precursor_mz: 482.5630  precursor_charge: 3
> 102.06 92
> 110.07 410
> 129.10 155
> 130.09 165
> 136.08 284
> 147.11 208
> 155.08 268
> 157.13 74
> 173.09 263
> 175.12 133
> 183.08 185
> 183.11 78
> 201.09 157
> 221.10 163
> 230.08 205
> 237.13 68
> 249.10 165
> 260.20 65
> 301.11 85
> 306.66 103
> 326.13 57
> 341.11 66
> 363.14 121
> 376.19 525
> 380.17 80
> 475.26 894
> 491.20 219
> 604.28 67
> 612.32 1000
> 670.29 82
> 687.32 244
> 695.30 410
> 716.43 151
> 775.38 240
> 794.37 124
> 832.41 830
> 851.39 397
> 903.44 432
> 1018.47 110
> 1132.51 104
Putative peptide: EALNDAGYHVSNR (firm)
Mods: none; Elemental formula: C60H92N20O22; Monoisotopic mass: 1444.6695 Da; Precursor error: -1.6 ppm; Matched intensity: 65%; Neutral mass: 1444.667 Da; Order not shown by the fragments: E1-A2, S11-N12
Assigned peaks: a1 at 102.06, imm H at 110.07, imm Y at 136.08, a2 at 173.09, y1 at 175.12, b2-H2O at 183.08, b2 at 201.09, int ND at 230.08, int HV at 237.13, int NDA at 301.11, y5++ at 306.66, y3 at 376.19, y4 at 475.26, y5 at 612.32, y6 at 775.38, y7 at 832.41, y8 at 903.44, y9 at 1018.47, y10 at 1132.51

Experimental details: The sample derives from Schistosoma mansoni. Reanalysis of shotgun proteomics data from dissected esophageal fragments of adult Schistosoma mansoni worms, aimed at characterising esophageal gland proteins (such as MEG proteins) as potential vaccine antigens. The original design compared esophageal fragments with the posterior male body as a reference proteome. Sample details: material: esophageal fragment of adult worm; time: adult, 45 days after mouse infection. The proteins underwent trypsin digestion. Tandem mass spectra were obtained on Q Exactive HF.